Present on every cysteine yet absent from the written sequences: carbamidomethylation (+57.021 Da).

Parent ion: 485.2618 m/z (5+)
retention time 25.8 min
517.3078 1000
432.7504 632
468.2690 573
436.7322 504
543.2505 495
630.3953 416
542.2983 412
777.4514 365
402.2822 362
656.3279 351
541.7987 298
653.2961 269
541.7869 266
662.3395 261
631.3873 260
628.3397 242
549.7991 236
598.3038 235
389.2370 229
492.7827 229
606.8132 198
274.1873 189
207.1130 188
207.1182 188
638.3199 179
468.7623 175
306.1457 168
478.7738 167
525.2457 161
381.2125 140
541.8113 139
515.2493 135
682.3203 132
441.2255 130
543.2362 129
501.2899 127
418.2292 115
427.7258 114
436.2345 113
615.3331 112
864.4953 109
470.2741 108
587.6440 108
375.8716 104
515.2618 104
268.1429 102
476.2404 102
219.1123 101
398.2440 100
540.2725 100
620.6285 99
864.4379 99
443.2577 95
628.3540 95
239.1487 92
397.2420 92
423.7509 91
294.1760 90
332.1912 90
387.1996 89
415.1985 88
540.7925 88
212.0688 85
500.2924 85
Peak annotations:
274.1873: y2 +VR
402.2822: y3 +K
517.3078: y4 +D
630.3953: y5 +I
777.4514: y6 +F
389.2370: y6++
864.4953: y7 +S
432.7504: y7++
468.2690: y8++ +A
541.7987: y9++ +F
415.1985: b3 +ERE
543.2505: b4 +Q
656.3279: b5 +I
436.2345: b7++ +KS
492.7827: b8++ +L
549.7991: b9++ +N
606.8132: b10++ +N
598.3038: b15+++
423.7509: y7-H2O++
268.1429: b2-H2O
525.2457: b4-H2O
638.3199: b5-H2O
427.7258: b7-NH3++
540.7925: b9-H2O++
662.3395: b11-NH3++
387.1996: a3
628.3397: a5
219.1123: FA internal
306.1457: FAS internal
443.2577: KSLN internal
Sequences that fit:
1) EREQIKSLNNQFASFIDKVR (confidence 0.99)
Mods: none; Calculated mass: 2421.2765 Da; Precursor mass error: -1.6 ppm; Protein match: Keratin, type II cytoskeletal 1 (KRT1, P04264); Location: 180-199; Residues the ladder does not order: E1-E3, K6-S7, V19-R20

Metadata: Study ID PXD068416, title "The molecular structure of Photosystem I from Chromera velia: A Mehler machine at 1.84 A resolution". Organism(s): Chromera velia. Experimental condition: extract: in-gel tryptic digest. Digestion was done with trypsin. Instrument | timsTOF SCP.